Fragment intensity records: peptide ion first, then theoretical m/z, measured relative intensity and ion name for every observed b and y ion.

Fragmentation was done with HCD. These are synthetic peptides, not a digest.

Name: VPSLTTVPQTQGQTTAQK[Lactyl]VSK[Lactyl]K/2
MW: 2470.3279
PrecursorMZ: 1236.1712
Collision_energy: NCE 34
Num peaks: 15
284.1605 41 b3
397.2445 17 b4
434.2609 30 y3
498.2922 16 b5
533.3293 25 y4
599.3399 42 b6
698.4083 18 b7
733.4454 28 y5
887.4707 26 y15^2
932.5411 11 y7
1033.5887 19 y8
1134.6365 14 y9
1319.7166 21 y11
1548.8228 18 y13
1773.9341 100 y15

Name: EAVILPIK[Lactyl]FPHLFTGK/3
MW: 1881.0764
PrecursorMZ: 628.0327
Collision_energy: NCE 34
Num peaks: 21
147.1128 8 y1
201.0870 93 b2
204.1343 21 y2
283.1708 27 y5^2
300.1554 69 b3
305.1819 28 y3
400.2267 2 y7^2
413.2395 17 b4
452.2504 24 y4
526.3235 2 b5
565.3344 20 y5
573.8190 20 y9^2
630.3610 13 y10^2
678.8873 90 y11^2
702.3933 23 y6
735.4294 19 y12^2
799.4461 100 y7
946.5145 63 y8
1146.6306 71 y9
1259.7147 19 y10
1356.7675 27 y11

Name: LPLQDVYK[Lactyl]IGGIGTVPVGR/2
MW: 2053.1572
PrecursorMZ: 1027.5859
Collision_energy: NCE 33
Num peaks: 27
175.1190 32 y1
211.1441 31 b2
232.1404 11 y2
324.2282 12 b3
331.2088 2 y3
428.2560 68 y9^2
428.2616 68 y4
452.2867 10 b4
527.3300 5 y5
567.3137 23 b5
628.3777 6 y6
666.3821 8 b6
685.3900 28 b12^2
685.3992 28 y7
798.4832 5 y8
829.4454 8 b7
855.5047 18 y9
912.5261 100 y10
1025.6102 64 y11
1029.5615 10 b8
1142.6456 3 b9
1225.7263 41 y12
1388.7897 61 y13
1487.8580 17 y14
1602.8850 22 y15
1730.9436 10 y16
1844.0276 6 y17

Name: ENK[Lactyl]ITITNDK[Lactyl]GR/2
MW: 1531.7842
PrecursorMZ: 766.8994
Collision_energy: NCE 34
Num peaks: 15
175.1190 11 y1
232.1404 4 y2
244.0928 1 b2
432.2565 18 y3
444.2089 35 b3
547.2834 3 y4
557.2930 2 b4
658.3406 2 b5
661.3264 11 y5
762.3741 41 y6
875.4581 24 y7
976.5058 100 y8
1089.5898 36 y9
1289.7059 5 y10
1358.6798 4 b11

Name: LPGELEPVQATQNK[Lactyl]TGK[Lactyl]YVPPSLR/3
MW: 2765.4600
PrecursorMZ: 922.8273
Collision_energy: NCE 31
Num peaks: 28
175.1190 14 y1
211.1441 4 b2
268.1656 1 b3
285.1739 7 y5^2
288.2030 2 y2
334.7081 1 y6^2
375.2350 1 y3
397.2082 7 b4
472.2878 5 y4
510.2922 1 b5
569.3406 100 y5
639.3348 15 b6
668.4090 17 y6
789.4121 1 b14^2
831.4723 19 y7
835.4560 4 b8
839.9360 3 b15^2
963.5146 5 b9
1016.0471 1 y17^2
1034.5516 3 b10
1088.6099 13 y9
1099.5706 2 b19^2
1135.5994 2 b11
1189.6576 11 y10
1263.6580 3 b12
1377.7009 2 b13
1577.8170 2 b14
1735.8861 1 b16

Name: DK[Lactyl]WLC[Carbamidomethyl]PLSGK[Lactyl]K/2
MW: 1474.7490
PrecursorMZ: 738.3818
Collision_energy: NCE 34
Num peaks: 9
147.1128 15 y1
316.1503 100 b2
347.2289 10 y2
404.2504 18 y3
491.2824 31 y4
502.2296 55 b3
604.3665 5 y5
615.3137 11 b4
701.4192 91 y6

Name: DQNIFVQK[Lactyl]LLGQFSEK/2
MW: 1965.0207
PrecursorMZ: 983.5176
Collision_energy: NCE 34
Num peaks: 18
147.1128 17 y1
244.0928 100 b2
276.1554 7 y2
358.1357 81 b3
363.1874 20 y3
471.2198 29 b4
510.2558 23 y4
618.2882 8 b5
638.3144 9 y5
695.3359 64 y6
717.3566 5 b6
808.4199 32 y7
921.5040 31 y8
1045.5312 5 b8
1121.6201 20 y9
1249.6787 19 y10
1348.7471 26 y11
1495.8156 28 y12

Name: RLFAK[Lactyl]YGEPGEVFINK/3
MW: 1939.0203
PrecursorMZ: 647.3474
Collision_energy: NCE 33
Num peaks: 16
131.0815 7 y2^2
147.1128 100 y1
261.1557 51 y2
261.1577 51 y4^2
344.7107 13 b5^2
374.2398 23 y3
452.2504 56 y8^2
488.2980 19 b4
521.3082 19 y4
620.3766 15 y5
688.4141 87 b5
806.4407 42 y7
851.4774 29 b6
903.4935 95 y8
908.4988 48 b7
1037.5415 98 b8

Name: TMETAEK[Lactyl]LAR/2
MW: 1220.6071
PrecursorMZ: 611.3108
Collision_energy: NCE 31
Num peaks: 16
175.1190 69 y1
233.0954 77 b2
246.1561 13 y2
359.2401 14 y3
362.1380 21 b3
380.2216 5 y6^2
430.7455 4 y7^2
463.1857 6 b4
495.2667 3 y8^2
559.3562 16 y4
560.7870 4 y9^2
688.3988 22 y5
759.4359 28 y6
860.4836 78 y7
989.5262 100 y8
1120.5667 6 y9